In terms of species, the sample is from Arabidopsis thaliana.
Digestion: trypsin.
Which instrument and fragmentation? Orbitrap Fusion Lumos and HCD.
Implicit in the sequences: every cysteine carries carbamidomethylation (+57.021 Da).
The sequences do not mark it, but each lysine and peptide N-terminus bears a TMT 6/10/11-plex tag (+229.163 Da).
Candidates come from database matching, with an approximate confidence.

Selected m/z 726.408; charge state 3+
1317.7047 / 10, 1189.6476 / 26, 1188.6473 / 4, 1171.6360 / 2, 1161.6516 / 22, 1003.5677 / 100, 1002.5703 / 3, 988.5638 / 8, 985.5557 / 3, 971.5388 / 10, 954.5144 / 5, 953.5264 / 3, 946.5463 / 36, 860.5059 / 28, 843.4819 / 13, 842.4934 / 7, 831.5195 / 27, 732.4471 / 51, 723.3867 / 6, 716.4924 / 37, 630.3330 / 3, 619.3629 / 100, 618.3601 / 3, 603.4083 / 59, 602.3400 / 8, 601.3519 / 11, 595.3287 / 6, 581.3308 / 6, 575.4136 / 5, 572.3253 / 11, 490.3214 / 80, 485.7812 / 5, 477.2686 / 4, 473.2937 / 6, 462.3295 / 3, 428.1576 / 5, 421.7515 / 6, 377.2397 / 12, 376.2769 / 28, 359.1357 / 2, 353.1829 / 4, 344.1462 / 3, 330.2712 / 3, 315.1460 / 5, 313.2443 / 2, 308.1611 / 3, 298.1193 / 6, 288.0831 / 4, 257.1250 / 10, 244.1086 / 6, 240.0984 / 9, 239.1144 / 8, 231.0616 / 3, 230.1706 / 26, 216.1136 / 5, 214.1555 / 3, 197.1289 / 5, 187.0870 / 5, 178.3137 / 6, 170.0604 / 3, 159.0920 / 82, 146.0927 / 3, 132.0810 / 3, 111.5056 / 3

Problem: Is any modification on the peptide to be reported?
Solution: No reportable modification.

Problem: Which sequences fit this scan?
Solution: FLIIDDGWQQIENK (confidence 0.99)

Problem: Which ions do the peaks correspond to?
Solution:
ion	m/z
b7+	1003.57
y3+	619.36
immonium W	159.09
b2+	490.32
b3+	603.41
y4+	732.45
b4+	716.49
b6+	946.55
y5+	860.51
y1+	376.28
b5+	831.52
cleaved tag	230.17
b8+	1189.65
a8+	1161.65
y5-NH3+	843.48
b1+	377.24
y3-H2O+	601.35
b9+	1317.70
y6-NH3+	971.54
int QQ	257.13
y3-NH3+	602.34
y6+	988.56
y5-H2O+	842.49
int GW	244.11
y5-H2O++	421.75
y2-NH3+	473.29
y6-H2O++	485.78
int WQ	315.15
int GW-CO	216.11
a3+	575.41
int DDG	288.08
a2+	462.33
b7-H2O+	985.56
int IDD	344.15
int DD	231.06
int DGW	359.14
b8-H2O+	1171.64

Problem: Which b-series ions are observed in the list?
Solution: b1, b2, b3, b4, b5, b6, b7, b8 and b9.

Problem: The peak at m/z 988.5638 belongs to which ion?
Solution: m/z 988.5638 corresponds to y6+, i.e. the last 6 residues (QQIENK), charge 1+.